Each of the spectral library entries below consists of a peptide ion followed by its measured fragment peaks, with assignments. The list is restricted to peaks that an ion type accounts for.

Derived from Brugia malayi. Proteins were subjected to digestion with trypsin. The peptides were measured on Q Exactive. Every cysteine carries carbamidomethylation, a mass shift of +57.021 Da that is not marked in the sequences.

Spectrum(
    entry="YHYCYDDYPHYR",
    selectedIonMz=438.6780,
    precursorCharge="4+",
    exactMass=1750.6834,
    mz=np.array([110.071, 133.043, 136.075, 175.118, 231.060, 235.118, 238.123, 273.133, 286.649, 301.128, 338.181, 368.181, 394.123, 458.213, 464.191, 475.239, 483.207, 572.292, 596.226, 624.221, 735.354]),
    intensity=np.array([32, 8, 100, 8, 3, 9, 4, 7, 12, 29, 7, 3, 3, 2, 11, 8, 6, 21, 2, 6, 3]),
    assignment=["imm H", "imm C(cam)", "imm Y", "y1+", "int DD", "int PH", "y3++", "a2+", "y4++", "b2+", "y2+", "y5++", "int YDD", "y3-NH3+", "b3+", "y3+", "y7++", "y4+", "a4+", "b4+", "y5+"]
)
How sure: 0.99

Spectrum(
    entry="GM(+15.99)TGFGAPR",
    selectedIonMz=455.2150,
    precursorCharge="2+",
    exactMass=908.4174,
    mz=np.array([112.087, 120.080, 141.065, 158.092, 159.076, 175.118, 177.102, 205.063, 205.096, 242.113, 255.144, 262.117, 272.171, 306.111, 326.181, 343.207, 344.181, 400.228, 423.215, 446.208, 547.297, 604.317, 687.354, 705.365]),
    intensity=np.array([11, 78, 33, 18, 12, 33, 14, 38, 18, 11, 100, 19, 37, 7, 7, 10, 7, 83, 6, 8, 30, 55, 7, 65]),
    assignment=["imm R-NH3", "imm F", "b2-CH4SO+", "y1-NH3+", "int TG", "y1+", "int GF-CO", "b2+", "int GF", "b3-CH4SO+", "y2-NH3+", "int GFG", "y2+", "b3+", "y3-NH3+", "y3+", "y7-H2O++", "y4+", "precursor-CH4SO++", "precursor-H2O++", "y5+", "y6+", "y7-H2O+", "y7+"]
)
How sure: 0.99